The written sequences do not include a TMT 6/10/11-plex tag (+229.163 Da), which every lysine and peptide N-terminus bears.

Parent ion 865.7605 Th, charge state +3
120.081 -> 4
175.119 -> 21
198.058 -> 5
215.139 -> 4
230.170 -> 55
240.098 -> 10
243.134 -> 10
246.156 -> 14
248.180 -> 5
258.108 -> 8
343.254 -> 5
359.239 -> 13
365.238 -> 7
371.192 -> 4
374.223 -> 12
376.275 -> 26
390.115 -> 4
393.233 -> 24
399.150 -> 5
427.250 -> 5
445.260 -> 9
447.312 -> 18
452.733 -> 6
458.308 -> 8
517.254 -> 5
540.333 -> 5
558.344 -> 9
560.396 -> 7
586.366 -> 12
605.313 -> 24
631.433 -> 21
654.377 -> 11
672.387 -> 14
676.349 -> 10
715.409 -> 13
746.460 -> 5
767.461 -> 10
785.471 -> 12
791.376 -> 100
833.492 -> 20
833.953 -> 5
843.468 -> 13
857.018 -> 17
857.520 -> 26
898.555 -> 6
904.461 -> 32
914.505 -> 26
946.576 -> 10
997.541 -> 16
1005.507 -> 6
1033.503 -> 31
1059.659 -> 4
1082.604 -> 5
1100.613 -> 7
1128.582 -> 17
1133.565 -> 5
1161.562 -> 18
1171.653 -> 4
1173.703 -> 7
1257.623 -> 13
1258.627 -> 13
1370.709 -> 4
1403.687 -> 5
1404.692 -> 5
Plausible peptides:
* YPDADLEQLEM(+15.99)MAQEQVLAR, low, 50%
* YPDADLEQLEMM(+15.99)AQEQVLAR, low, 45%
Organism: Drosophila melanogaster
Peak assignments (best match): y1 (175.119) | y2 (246.156) | y3 (359.239) | y4 (458.308) | y5 (586.366) | y6 (715.409) | y7 (843.468) | y8 (914.505) | b1 (393.233) | b3 (605.313) | b4 (676.349) | b5 (791.376) | b6 (904.461) | b7 (1033.503) | b8 (1161.562) | b10 (1403.687) | y10-CH4SO (1128.582) | y12-CH4SO (1370.709) | b9-NH3 (1257.623) | a1 (365.238) | a7 (1005.507) | a8 (1133.565) | int(LE-CO) (215.139) | int(EQ-H2O) (240.098) | int(LE) (243.134) | int(EQ) (258.108) | int(LEQ) (371.192) | int(PDAD) (399.150) | intact tag (230.170) | b9-NH3 isotope (1258.627) | b10 isotope (1404.692)

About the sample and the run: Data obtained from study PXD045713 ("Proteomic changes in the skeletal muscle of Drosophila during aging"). The sample is from Drosophila melanogaster. Experimental condition: run type: fraction series; strain: w1118; material: thorax (skeletal muscle), male; mixed conditions: age 1 week and 8 weeks; fraction: 8. Digested with trypsin. Spectra from Orbitrap Fusion, fragmentation method HCD.